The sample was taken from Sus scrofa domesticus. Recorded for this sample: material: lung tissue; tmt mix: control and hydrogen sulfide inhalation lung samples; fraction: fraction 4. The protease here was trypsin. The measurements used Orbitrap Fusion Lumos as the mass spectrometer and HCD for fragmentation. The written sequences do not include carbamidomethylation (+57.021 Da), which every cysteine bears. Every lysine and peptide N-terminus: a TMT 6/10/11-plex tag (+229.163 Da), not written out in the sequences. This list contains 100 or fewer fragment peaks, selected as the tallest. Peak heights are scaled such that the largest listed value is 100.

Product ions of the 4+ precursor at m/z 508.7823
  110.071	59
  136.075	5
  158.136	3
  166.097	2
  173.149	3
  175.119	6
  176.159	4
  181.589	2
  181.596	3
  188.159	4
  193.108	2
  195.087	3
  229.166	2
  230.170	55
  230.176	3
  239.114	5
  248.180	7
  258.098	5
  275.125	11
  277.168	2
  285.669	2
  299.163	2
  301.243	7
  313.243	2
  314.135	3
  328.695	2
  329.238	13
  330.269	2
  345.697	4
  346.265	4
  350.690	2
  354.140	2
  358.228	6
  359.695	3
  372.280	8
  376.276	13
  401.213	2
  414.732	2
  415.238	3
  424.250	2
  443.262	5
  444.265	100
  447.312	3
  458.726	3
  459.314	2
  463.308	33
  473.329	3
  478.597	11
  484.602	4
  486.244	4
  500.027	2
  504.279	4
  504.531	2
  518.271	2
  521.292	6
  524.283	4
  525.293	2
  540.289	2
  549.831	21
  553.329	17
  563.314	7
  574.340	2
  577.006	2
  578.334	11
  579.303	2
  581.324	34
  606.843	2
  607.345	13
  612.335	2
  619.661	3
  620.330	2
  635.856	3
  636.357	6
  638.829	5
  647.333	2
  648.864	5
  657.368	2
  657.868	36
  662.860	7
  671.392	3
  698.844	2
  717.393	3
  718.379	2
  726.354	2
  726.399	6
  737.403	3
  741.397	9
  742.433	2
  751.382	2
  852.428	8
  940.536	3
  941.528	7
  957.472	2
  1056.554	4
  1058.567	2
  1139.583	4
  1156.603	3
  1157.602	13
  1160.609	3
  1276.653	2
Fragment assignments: y1 = 376.276, y2 = 463.308, y3 = 578.334, y4 = 741.397, y5++ = 549.831, y6++ = 607.345, y7++ = 657.868, y8++ = 726.399, y8+++ = 484.602, b1 = 329.238, b2 = 444.265, b3 = 581.324, b4 = 718.379, b4++ = 359.695, y7-H2O++ = 648.864, y8-H2O++ = 717.393, b3-H2O = 563.314, b4-H2O++ = 350.690, b5-H2O++ = 401.213, b6-H2O++ = 458.726, a1 = 301.243, a3 = 553.329, parent-H2O++++ = 504.279, HT internal = 239.114, HH internal = 275.125, HTD internal = 354.140, TDK internal = 574.340, DKY internal = 636.357, TDKY internal = 737.403, DKYD internal = 751.382, imm(H) = 110.071, imm(Y) = 136.075, whole tag = 230.170, parent-H2O++++ isotope = 504.531
Putative peptide: VDHHTDKYDSK (confidence 99%)
Calculated mass: 2031.0994 Da
Precursor error: +0.3 ppm
Intensity explained: 69%
Bond coverage: 10 of 10
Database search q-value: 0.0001
Protein: Coagulation factor XIII A chain (F13A1, A0A8D0SF31)